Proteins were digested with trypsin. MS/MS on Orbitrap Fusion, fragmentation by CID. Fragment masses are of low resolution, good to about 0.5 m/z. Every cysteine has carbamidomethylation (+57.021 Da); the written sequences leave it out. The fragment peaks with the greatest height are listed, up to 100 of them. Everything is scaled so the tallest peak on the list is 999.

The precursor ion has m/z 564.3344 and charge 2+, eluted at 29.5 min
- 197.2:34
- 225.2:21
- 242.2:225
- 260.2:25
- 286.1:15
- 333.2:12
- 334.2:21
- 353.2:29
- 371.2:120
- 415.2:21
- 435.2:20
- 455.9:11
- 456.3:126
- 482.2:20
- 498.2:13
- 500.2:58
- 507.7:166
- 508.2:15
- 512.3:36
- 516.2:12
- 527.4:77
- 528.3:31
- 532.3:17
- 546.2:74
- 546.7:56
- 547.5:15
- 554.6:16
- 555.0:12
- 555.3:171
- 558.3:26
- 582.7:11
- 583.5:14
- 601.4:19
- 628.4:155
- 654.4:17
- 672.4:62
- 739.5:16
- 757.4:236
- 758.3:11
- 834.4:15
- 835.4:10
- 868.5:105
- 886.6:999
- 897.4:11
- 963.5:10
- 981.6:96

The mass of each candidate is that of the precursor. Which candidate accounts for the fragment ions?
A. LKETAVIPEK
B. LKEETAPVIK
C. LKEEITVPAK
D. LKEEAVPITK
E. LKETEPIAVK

Answer: B
Totals of matched b and y ions: 6 for A, 15 for B, 9 for C, 9 for D and 8 for E.

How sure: firm
Fragment ions: b2-NH3 225.2, b2 242.2, y2 260.2, b3-H2O 353.2, b3 371.2, y4 456.3, b4 500.2, y9 2+ 507.7, y5 527.4, y5 isotope 528.3, parent-H2O 2+ 555.3, b5 601.4, y6 628.4, b6 672.4, y7 757.4, y7 isotope 758.3, b8 868.5, y8 886.6, b9 981.6